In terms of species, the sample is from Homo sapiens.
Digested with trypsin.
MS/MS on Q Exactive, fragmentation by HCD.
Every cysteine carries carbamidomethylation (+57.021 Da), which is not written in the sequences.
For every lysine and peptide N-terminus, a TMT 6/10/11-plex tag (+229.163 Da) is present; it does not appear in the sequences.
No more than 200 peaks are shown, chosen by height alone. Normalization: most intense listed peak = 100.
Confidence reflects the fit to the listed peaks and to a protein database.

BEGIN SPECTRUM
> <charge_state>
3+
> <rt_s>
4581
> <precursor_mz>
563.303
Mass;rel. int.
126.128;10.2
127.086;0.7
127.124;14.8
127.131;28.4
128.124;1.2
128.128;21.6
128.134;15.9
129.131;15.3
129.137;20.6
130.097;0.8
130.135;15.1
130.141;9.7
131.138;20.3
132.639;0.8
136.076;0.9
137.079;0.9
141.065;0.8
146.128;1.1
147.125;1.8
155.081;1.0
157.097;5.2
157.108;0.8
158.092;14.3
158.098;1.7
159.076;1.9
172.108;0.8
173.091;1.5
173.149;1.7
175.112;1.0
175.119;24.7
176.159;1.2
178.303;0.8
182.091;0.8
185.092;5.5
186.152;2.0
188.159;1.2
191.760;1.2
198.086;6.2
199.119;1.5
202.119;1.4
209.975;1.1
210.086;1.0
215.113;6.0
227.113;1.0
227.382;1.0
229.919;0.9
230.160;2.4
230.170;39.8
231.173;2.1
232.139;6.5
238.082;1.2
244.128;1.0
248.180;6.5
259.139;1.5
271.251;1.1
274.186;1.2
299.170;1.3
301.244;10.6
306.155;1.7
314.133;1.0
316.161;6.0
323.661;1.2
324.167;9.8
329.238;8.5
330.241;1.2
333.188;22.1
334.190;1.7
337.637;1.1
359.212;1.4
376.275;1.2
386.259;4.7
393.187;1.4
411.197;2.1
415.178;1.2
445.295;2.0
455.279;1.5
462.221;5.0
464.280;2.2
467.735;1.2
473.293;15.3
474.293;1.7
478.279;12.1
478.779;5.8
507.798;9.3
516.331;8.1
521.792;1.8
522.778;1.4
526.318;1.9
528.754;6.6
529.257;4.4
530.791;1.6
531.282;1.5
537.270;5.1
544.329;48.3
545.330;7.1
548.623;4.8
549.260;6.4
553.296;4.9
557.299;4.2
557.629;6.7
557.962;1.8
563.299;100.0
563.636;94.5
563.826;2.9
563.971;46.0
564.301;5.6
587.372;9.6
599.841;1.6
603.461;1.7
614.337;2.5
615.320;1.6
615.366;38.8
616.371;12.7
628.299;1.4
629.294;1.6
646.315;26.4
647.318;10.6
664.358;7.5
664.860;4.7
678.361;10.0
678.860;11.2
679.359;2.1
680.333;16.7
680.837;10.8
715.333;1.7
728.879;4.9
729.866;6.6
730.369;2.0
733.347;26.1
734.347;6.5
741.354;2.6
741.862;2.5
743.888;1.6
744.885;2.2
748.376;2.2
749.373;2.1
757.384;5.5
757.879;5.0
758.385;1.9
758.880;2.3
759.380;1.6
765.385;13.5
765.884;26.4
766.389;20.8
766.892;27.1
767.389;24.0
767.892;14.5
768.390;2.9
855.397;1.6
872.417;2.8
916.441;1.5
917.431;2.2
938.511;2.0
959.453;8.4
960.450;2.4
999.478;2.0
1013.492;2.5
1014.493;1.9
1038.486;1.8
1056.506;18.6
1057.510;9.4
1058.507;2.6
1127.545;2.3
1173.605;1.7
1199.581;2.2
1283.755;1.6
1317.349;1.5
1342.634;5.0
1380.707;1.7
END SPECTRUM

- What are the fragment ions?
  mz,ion
126.128,tag reporter
127.124,tag reporter
127.131,tag reporter
128.124,tag reporter
128.128,tag reporter
128.134,tag reporter
129.131,tag reporter
129.137,tag reporter
130.135,tag reporter
130.141,tag reporter
131.138,tag reporter
141.065,internal-SA-H2O
157.097,internal-PS-CO
157.108,y(1)-H2O
158.092,y(1)-NH3
159.076,internal-SA
175.119,y(1)
185.092,internal-PS
215.113,y(2)-NH3
230.170,intact tag
231.173,intact tag M+1
232.139,y(2)
301.244,a(1)
314.133,internal-PSE
316.161,y(3)-NH3
323.661,y(6)²⁺
329.238,b(1)
330.241,b(1) M+1
333.188,y(3)
334.190,y(3) M+1
386.259,b(2)
445.295,a(3)
455.279,b(3)-H2O
473.293,b(3)
474.293,b(3) M+1
478.279,b(8)²⁺
478.779,b(8)²⁺ M+1
516.331,a(4)
521.792,b(9)²⁺
526.318,b(4)-H2O
528.754,y(10)-NH3²⁺
529.257,y(10)-NH3²⁺ M+1
537.270,y(10)²⁺
544.329,b(4)
545.330,b(4) M+1
549.260,y(5)
557.299,parent-H2O³⁺
557.629,parent-NH3³⁺
557.962,parent-NH3³⁺ M+1
563.299,parent³⁺
563.636,parent³⁺ M+1
563.971,parent³⁺ M+2
564.301,parent³⁺ M+3
587.372,a(5)
615.366,b(5)
616.371,b(5) M+1
628.299,y(6)-H2O
629.294,y(6)-NH3
646.315,y(6)
647.318,y(6) M+1
678.361,b(12)²⁺
678.860,b(12)²⁺ M+1
679.359,b(12)²⁺ M+2
680.333,y(14)²⁺
680.837,y(14)²⁺ M+1
715.333,y(7)-H2O
728.879,b(13)²⁺
733.347,y(7)
734.347,y(7) M+1
872.417,y(8)-NH3
959.453,y(9)-NH3
960.450,y(9)-NH3 M+1
1056.506,y(10)-NH3
1057.510,y(10)-NH3 M+1
1058.507,y(10)-NH3 M+2
1127.545,y(11)-NH3
1342.634,y(14)-NH3

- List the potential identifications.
  VGSAAPSRSPSETGR
Confidence: 0.99
Lower-ranked matches: nothing close

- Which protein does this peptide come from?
  Protein FAM8A1 (FAM8A1, Q9UBU6), residues 221 to 235.

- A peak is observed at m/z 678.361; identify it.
  mz=678.361; ion=b(12)²⁺; description=the first 12 residues (VGSAAPSRSPSE), charge 2+

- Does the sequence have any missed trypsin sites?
  1 in total, after R8.